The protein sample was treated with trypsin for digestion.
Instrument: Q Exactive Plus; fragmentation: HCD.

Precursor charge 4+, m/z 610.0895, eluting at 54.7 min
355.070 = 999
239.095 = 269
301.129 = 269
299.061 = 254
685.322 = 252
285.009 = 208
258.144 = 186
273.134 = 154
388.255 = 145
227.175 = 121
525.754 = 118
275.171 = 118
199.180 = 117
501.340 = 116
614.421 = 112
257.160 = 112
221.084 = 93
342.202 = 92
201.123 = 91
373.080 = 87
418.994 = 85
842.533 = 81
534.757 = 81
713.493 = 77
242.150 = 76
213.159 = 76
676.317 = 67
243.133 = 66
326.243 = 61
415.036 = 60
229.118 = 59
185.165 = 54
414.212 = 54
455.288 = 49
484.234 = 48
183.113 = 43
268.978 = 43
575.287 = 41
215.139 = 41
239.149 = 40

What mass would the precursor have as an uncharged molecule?
Mass (neutral) 2436.329 Da, computed as (m/z − 1.00728) × 4.

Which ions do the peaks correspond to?
y2 +QK = 275.17, y3 +L = 388.26, y4 +L = 501.34, y5 +L = 614.42, y6 +V = 713.49, y7 +E = 842.53, b2 +HY = 301.13, b3 +I = 414.21, b8²⁺ = 484.23, b9²⁺ +T = 534.76, b12²⁺ +VSD = 685.32, y2-H2O = 257.16, y2-NH3 = 258.14, b9-H2O²⁺ = 525.75, b10-H2O²⁺ = 575.29, b12-H2O²⁺ = 676.32, a2 = 273.13, int VLL = 326.24, int DLL = 342.20, int LLEV = 455.29

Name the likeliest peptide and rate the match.
HYIVSHTETVSDLLEVLLLQK
Match probability: 0.99

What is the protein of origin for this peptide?
Phosphoenolpyruvate carboxylase (ppc, A0A9W6LQN1, Methylocystis echinoides), residues 502 to 522.

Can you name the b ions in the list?
b2, b3, b8, b9 and b12.

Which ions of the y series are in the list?
y2, y3, y4, y5, y6 and y7.